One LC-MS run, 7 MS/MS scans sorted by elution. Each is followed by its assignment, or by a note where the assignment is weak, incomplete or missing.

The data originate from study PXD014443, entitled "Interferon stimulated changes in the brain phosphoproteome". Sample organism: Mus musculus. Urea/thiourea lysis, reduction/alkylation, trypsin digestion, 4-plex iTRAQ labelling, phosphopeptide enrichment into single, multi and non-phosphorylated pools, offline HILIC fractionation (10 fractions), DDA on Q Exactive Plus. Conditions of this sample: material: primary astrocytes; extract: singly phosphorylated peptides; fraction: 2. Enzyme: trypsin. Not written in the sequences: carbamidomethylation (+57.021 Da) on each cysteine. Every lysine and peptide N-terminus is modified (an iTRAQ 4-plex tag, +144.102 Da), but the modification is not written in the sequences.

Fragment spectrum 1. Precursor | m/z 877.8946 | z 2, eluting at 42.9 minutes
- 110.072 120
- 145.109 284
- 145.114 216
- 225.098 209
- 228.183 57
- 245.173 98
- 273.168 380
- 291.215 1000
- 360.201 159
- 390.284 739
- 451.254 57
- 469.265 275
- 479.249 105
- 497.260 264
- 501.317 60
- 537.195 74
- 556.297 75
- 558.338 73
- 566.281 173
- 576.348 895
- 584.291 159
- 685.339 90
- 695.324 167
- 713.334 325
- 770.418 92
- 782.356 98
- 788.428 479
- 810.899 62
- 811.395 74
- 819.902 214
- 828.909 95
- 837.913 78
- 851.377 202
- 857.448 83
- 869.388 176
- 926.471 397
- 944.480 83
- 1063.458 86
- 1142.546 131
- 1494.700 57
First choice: QSHSESS[Phospho]PDGEVK (confidence 0.95)
Peak labels:
- 110.072 120 imm. H
- 145.109 284 cleaved tag
- 145.114 216 unassigned
- 225.098 209 int SH
- 228.183 57 unassigned
- 245.173 98 a_1
- 273.168 380 b_1
- 291.215 1000 y_1
- 360.201 159 b_2
- 390.284 739 y_2
- 451.254 57 unassigned
- 469.265 275 a_3
- 479.249 105 b_3-H2O
- 497.260 264 b_3
- 501.317 60 y_3-H2O
- 537.195 74 unassigned
- 556.297 75 a_4
- 558.338 73 y_4-H2O
- 566.281 173 b_4-H2O
- 576.348 895 y_4
- 584.291 159 b_4
- 685.339 90 a_5
- 695.324 167 b_5-H2O
- 713.334 325 b_5
- 770.418 92 y_6-H2O
- 782.356 98 b_6-H2O
- 788.428 479 y_6
- 810.899 62 unassigned
- 811.395 74 unassigned
- 819.902 214 unassigned
- 828.909 95 parent-H3PO4 2+
- 837.913 78 unassigned
- 851.377 202 unassigned
- 857.448 83 y_7-H3PO4
- 869.388 176 parent-NH3 2+
- 926.471 397 unassigned
- 944.480 83 y_8-H3PO4
- 1063.458 86 unassigned
- 1142.546 131 unassigned
- 1494.700 57 unassigned

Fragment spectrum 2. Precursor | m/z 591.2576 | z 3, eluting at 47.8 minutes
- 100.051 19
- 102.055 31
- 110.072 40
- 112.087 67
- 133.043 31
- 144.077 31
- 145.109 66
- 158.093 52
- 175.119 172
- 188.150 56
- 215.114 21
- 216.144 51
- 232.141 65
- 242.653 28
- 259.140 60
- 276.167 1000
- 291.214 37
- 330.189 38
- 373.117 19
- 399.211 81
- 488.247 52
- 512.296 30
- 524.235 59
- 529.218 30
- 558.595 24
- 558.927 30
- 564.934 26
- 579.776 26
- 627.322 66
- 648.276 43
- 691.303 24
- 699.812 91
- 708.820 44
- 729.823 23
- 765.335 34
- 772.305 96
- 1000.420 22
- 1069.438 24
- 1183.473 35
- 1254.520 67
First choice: ANS[Phospho]LDNERCPDTR (confidence 0.99)
Peak labels:
- 100.051 19 unassigned
- 102.055 31 imm. E
- 110.072 40 unassigned
- 112.087 67 imm. R-NH3
- 133.043 31 imm. C(cam)
- 144.077 31 unassigned
- 145.109 66 cleaved tag
- 158.093 52 y_1-NH3
- 175.119 172 y_1
- 188.150 56 a_1
- 215.114 21 unassigned
- 216.144 51 b_1
- 232.141 65 unassigned
- 242.653 28 unassigned
- 259.140 60 y_2-NH3
- 276.167 1000 y_2
- 291.214 37 unassigned
- 330.189 38 b_2
- 373.117 19 int CPD
- 399.211 81 b_3-H3PO4
- 488.247 52 y_4
- 512.296 30 b_4-H3PO4
- 524.235 59 y_8 2+
- 529.218 30 int RCPD
- 558.595 24 parent-H3PO4 3+
- 558.927 30 parent-H3PO4 3+ M+1
- 564.934 26 unassigned
- 579.776 26 unassigned
- 627.322 66 b_5-H3PO4
- 648.276 43 y_5
- 691.303 24 unassigned
- 699.812 91 b_11-H3PO4 2+
- 708.820 44 unassigned
- 729.823 23 y_12-H3PO4 2+
- 765.335 34 unassigned
- 772.305 96 unassigned
- 1000.420 22 unassigned
- 1069.438 24 unassigned
- 1183.473 35 unassigned
- 1254.520 67 unassigned

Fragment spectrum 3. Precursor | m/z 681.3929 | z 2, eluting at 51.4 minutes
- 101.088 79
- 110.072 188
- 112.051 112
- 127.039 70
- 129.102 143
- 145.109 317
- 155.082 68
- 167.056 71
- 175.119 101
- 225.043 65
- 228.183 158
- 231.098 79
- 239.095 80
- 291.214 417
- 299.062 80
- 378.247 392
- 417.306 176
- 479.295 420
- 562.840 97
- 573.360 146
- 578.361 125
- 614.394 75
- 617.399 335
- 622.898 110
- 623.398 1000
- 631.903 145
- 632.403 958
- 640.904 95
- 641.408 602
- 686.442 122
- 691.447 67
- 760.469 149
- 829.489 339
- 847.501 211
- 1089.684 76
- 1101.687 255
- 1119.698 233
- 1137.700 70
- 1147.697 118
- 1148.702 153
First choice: KSS[Phospho]LVTSK (confidence 0.95); alternatively KS[Phospho]SLVTSK (confidence 0.05)
These differ only in where the modification sits.
Peak labels (first sequence):
- 101.088 79 unassigned
- 110.072 188 unassigned
- 112.051 112 unassigned
- 127.039 70 unassigned
- 129.102 143 unassigned
- 145.109 317 cleaved tag
- 155.082 68 unassigned
- 167.056 71 unassigned
- 175.119 101 unassigned
- 225.043 65 unassigned
- 228.183 158 unassigned
- 231.098 79 unassigned
- 239.095 80 unassigned
- 291.214 417 y_1
- 299.062 80 unassigned
- 378.247 392 y_2
- 417.306 176 b_1
- 479.295 420 y_3
- 562.840 97 unassigned
- 573.360 146 b_3-H3PO4
- 578.361 125 y_4
- 614.394 75 unassigned
- 617.399 335 unassigned
- 622.898 110 unassigned
- 623.398 1000 unassigned
- 631.903 145 unassigned
- 632.403 958 parent-H3PO4 2+
- 640.904 95 unassigned
- 641.408 602 unassigned
- 686.442 122 b_4-H3PO4
- 691.447 67 y_5
- 760.469 149 y_6-H3PO4
- 829.489 339 unassigned
- 847.501 211 y_7-H3PO4
- 1089.684 76 unassigned
- 1101.687 255 unassigned
- 1119.698 233 unassigned
- 1137.700 70 unassigned
- 1147.697 118 unassigned
- 1148.702 153 unassigned

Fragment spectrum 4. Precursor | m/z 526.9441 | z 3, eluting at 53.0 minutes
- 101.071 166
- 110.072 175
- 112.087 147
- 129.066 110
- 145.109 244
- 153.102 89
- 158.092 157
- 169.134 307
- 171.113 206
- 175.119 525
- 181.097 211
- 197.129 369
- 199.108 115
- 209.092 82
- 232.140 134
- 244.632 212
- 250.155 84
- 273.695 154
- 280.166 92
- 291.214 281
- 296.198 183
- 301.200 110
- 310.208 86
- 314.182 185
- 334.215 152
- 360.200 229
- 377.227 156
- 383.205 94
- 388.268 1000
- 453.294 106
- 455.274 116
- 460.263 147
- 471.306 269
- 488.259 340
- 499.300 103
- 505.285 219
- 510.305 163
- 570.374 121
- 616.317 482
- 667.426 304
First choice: SQQQPTPVT[Phospho]PK (confidence 0.99)
Peak labels:
- 101.071 166 imm. Q
- 110.072 175 unassigned
- 112.087 147 unassigned
- 129.066 110 unassigned
- 145.109 244 cleaved tag
- 153.102 89 unassigned
- 158.092 157 unassigned
- 169.134 307 int PV-CO
- 171.113 206 int PT-CO
- 175.119 525 unassigned
- 181.097 211 int PT-H2O
- 197.129 369 int PV
- 199.108 115 int PT
- 209.092 82 unassigned
- 232.140 134 b_1
- 244.632 212 unassigned
- 250.155 84 unassigned
- 273.695 154 unassigned
- 280.166 92 unassigned
- 291.214 281 y_1
- 296.198 183 unassigned
- 301.200 110 unassigned
- 310.208 86 unassigned
- 314.182 185 unassigned
- 334.215 152 y_5-H3PO4 2+
- 360.200 229 b_2
- 377.227 156 unassigned
- 383.205 94 y_5 2+
- 388.268 1000 y_2
- 453.294 106 unassigned
- 455.274 116 unassigned
- 460.263 147 a_3
- 471.306 269 y_3-H3PO4
- 488.259 340 b_3
- 499.300 103 unassigned
- 505.285 219 unassigned
- 510.305 163 unassigned
- 570.374 121 y_4-H3PO4
- 616.317 482 b_4
- 667.426 304 y_5-H3PO4

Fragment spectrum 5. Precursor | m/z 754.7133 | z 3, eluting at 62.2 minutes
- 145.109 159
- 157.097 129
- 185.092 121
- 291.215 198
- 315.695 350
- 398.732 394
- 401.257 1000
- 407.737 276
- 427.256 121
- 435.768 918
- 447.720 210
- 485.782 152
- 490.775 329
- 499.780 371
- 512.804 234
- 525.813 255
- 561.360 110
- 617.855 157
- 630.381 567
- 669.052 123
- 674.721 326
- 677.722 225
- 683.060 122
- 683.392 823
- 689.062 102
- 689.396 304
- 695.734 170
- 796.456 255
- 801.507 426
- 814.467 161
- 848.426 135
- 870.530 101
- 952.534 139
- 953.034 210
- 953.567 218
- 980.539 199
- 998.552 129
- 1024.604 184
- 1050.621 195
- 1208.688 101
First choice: SGKS[Phospho]PSPSPTS[Phospho]PGSLRK (confidence 0.85); alternatively other (confidence 0.15)
Peak labels:
- 145.109 159 cleaved tag
- 157.097 129 int PS-CO
- 185.092 121 int PS
- 291.215 198 y_1
- 315.695 350 b_4-H3PO4 2+
- 398.732 394 unassigned
- 401.257 1000 y_6 2+
- 407.737 276 b_6-H3PO4 2+
- 427.256 121 unassigned
- 435.768 918 y_7-H3PO4 2+
- 447.720 210 b_6-H2O 2+
- 485.782 152 unassigned
- 490.775 329 unassigned
- 499.780 371 b_8-H3PO4 2+
- 512.804 234 unassigned
- 525.813 255 unassigned
- 561.360 110 b_3
- 617.855 157 unassigned
- 630.381 567 b_4-H3PO4
- 669.052 123 unassigned
- 674.721 326 unassigned
- 677.722 225 unassigned
- 683.060 122 unassigned
- 683.392 823 unassigned
- 689.062 102 unassigned
- 689.396 304 unassigned
- 695.734 170 unassigned
- 796.456 255 unassigned
- 801.507 426 y_6
- 814.467 161 b_6-H3PO4
- 848.426 135 unassigned
- 870.530 101 y_7-H3PO4
- 952.534 139 unassigned
- 953.034 210 unassigned
- 953.567 218 unassigned
- 980.539 199 unassigned
- 998.552 129 b_8-H3PO4
- 1024.604 184 unassigned
- 1050.621 195 unassigned
- 1208.688 101 unassigned

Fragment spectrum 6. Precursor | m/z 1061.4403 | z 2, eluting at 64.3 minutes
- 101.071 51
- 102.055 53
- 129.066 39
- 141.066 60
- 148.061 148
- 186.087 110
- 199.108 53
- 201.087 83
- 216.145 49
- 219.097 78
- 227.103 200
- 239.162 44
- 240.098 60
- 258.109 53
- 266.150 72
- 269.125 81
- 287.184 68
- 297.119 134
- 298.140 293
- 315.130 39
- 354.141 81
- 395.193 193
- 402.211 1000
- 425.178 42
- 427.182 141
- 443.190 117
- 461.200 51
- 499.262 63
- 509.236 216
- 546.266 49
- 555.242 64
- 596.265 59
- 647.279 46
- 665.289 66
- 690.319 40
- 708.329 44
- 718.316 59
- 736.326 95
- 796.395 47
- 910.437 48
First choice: AADPPAENSS[Phospho]APEAEQGGAE (confidence 0.45); alternatively AADPPAENS[Phospho]SAPEAEQGGAE (confidence 0.45)
These differ only in where the modification sits.
Peak labels (first sequence):
- 101.071 51 imm. Q
- 102.055 53 imm. E
- 129.066 39 int GA
- 141.066 60 unassigned
- 148.061 148 y_1
- 186.087 110 int QG
- 199.108 53 int PE-CO
- 201.087 83 y_2-H2O
- 216.145 49 b_1
- 219.097 78 y_2
- 227.103 200 int PE
- 239.162 44 unassigned
- 240.098 60 unassigned
- 258.109 53 y_3-H2O
- 266.150 72 int PPA
- 269.125 81 unassigned
- 287.184 68 b_2
- 297.119 134 unassigned
- 298.140 293 int PAE
- 315.130 39 y_4-H2O
- 354.141 81 unassigned
- 395.193 193 int PPAE
- 402.211 1000 b_3
- 425.178 42 unassigned
- 427.182 141 int PEAE
- 443.190 117 y_5-H2O
- 461.200 51 y_5
- 499.262 63 b_4
- 509.236 216 int PPAEN
- 546.266 49 unassigned
- 555.242 64 int PEAEQ
- 596.265 59 int PPAENS
- 647.279 46 unassigned
- 665.289 66 unassigned
- 690.319 40 unassigned
- 708.329 44 unassigned
- 718.316 59 unassigned
- 736.326 95 unassigned
- 796.395 47 b_7
- 910.437 48 b_8

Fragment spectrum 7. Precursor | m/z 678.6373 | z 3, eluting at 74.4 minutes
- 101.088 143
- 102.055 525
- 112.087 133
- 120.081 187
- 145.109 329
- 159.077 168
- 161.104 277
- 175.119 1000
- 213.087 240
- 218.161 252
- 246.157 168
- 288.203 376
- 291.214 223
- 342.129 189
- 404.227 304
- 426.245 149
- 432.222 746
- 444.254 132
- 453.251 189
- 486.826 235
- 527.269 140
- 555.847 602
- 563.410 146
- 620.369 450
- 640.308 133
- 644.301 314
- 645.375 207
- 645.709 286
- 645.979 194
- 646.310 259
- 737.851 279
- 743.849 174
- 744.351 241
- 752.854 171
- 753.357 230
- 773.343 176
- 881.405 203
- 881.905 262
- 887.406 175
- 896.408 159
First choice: TGEPDEEEGTFRSS[Phospho]IR (confidence 0.75); alternatively TGEPDEEEGTFRS[Phospho]SIR (confidence 0.15); alternatively TGEPDEEEGT[Phospho]FRSSIR (confidence 0.05)
These differ only in where the modification sits.
Peak labels (first sequence):
- 101.088 143 unassigned
- 102.055 525 imm. E
- 112.087 133 imm. R-NH3
- 120.081 187 imm. F
- 145.109 329 cleaved tag
- 159.077 168 int GT
- 161.104 277 unassigned
- 175.119 1000 y_1
- 213.087 240 int PD
- 218.161 252 a_1
- 246.157 168 b_1
- 288.203 376 y_2
- 291.214 223 unassigned
- 342.129 189 int EPD
- 404.227 304 a_3
- 426.245 149 unassigned
- 432.222 746 b_3
- 444.254 132 y_4-H3PO4
- 453.251 189 y_8-H3PO4 2+
- 486.826 235 unassigned
- 527.269 140 unassigned
- 555.847 602 unassigned
- 563.410 146 unassigned
- 620.369 450 unassigned
- 640.308 133 unassigned
- 644.301 314 b_5
- 645.375 207 unassigned
- 645.709 286 unassigned
- 645.979 194 parent-H3PO4 3+
- 646.310 259 parent-H3PO4 3+ M+1
- 737.851 279 unassigned
- 743.849 174 unassigned
- 744.351 241 unassigned
- 752.854 171 y_13-H3PO4 2+
- 753.357 230 y_13-H3PO4 2+ M+1
- 773.343 176 b_6
- 881.405 203 b_15-H3PO4 2+
- 881.905 262 b_15-H3PO4 2+ M+1
- 887.406 175 unassigned
- 896.408 159 unassigned